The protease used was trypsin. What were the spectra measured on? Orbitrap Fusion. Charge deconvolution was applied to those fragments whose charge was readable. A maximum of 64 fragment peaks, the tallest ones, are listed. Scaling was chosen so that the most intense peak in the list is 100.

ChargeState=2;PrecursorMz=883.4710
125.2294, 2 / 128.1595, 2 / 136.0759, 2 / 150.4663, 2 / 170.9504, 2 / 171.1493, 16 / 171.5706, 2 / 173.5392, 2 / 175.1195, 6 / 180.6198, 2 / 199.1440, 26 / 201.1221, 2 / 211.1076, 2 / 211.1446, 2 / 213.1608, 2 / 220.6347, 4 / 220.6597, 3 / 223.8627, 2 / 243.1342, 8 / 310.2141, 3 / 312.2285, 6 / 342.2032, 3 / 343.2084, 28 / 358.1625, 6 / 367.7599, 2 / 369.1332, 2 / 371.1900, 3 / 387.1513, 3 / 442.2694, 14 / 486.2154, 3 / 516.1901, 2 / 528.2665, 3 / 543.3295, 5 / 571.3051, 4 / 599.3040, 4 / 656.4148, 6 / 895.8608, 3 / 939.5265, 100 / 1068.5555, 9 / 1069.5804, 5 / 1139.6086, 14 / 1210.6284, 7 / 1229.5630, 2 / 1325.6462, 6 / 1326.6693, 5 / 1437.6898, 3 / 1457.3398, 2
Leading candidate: VVLEDAAEPGEITVPAR
ID confidence: confident, 99%
Mods: none; Elemental formula: C77H128N20O27; Monoisotopic mass: 1764.9258 Da; Precursor error: +0.9 ppm; Cleavages seen: 12 of 16; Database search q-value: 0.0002
What each peak is: a2 at 171.1493; y1 at 175.1195; b2 at 199.1440; int TV at 201.1221; int VL at 213.1608; int LE at 243.1342; b3 at 312.2285; int VLE at 342.2032; y3 at 343.2084; int LED at 358.1625; int EDAA at 387.1513; y4 at 442.2694; y5 at 543.3295; y6 at 656.4148; y9 at 939.5265; y10 at 1068.5555; y11 at 1139.6086; y12 at 1210.6284; y13 at 1325.6462; y14-NH3 at 1437.6898